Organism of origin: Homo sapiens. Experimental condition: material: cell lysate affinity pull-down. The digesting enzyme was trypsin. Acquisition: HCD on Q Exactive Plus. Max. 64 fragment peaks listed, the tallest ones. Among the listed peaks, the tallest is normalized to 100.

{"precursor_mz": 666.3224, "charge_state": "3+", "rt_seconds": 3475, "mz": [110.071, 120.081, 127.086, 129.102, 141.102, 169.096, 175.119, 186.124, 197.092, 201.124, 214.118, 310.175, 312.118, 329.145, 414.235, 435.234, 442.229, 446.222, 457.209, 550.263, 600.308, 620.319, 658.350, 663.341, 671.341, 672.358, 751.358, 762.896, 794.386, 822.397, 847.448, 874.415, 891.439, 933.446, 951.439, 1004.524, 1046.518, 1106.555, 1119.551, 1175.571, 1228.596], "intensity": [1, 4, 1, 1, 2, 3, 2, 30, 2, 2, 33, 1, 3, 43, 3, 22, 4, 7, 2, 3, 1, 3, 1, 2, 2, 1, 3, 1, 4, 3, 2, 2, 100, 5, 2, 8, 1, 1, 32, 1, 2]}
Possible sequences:
1) RLSENAFDLEAMSMLNR	90%
Elemental formula: C83H137N25O28S2; Monoisotopic mass: 1995.9506 Da; Mass error: -2.6 ppm; Backbone bonds with an ion: 8 of 16; Measured neutral mass: 1995.945 Da; Order not shown by the fragments: R1-N5, F7-D8, S13-N16
Interpreted peaks:
Imm-F 120.081
b(2)-NH3 2+ 127.086
y(1) 175.119
b(5) 600.308
y(5) 620.319
b(6) 671.341
y(6) 751.358
y(7) 822.397
b(8) 933.446
y(8) 951.439
b(9) 1046.518
b(10) 1175.571
b(11)-H2O 1228.596